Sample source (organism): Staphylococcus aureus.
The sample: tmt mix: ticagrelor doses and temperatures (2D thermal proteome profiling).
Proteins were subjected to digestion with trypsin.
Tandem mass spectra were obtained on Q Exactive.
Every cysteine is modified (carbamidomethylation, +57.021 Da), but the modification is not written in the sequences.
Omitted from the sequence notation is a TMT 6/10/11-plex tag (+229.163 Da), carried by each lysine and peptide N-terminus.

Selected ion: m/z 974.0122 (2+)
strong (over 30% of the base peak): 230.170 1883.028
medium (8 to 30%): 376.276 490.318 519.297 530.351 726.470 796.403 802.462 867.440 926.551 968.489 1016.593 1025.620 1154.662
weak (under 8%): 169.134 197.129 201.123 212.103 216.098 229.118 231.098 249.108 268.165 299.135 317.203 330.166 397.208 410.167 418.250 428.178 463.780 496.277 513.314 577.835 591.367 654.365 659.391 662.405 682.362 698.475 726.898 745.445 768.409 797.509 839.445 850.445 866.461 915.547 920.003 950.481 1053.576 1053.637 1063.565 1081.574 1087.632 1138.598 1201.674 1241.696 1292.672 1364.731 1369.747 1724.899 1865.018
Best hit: STTYNATIGM[+15.9949]ATNK
ID confidence: 0.99
Calculated mass: 1946.0185 Da | Intensity explained: 41% | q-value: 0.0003 | Observed mass: 1946.010 Da | Residues the ladder does not order: none
Peaks accounted for:
mz,ion
230.170,intact tag
317.203,b1
376.276,y1
418.250,b2
490.318,y2
519.297,b3
591.367,y3
654.365,a4
662.405,y4
682.362,b4
745.445,y5-CH4SO
768.409,a5
796.403,b5
802.462,y6-CH4SO
839.445,a6
866.461,y6
867.440,b6
915.547,y7-CH4SO
950.481,b7-H2O
968.489,b7
1016.593,y8-CH4SO
1053.576,a8
1063.565,b8-H2O
1081.574,b8
1087.632,y9-CH4SO
1138.598,b9
1201.674,y10-CH4SO
1292.672,b11-CH4SO
1364.731,y11-CH4SO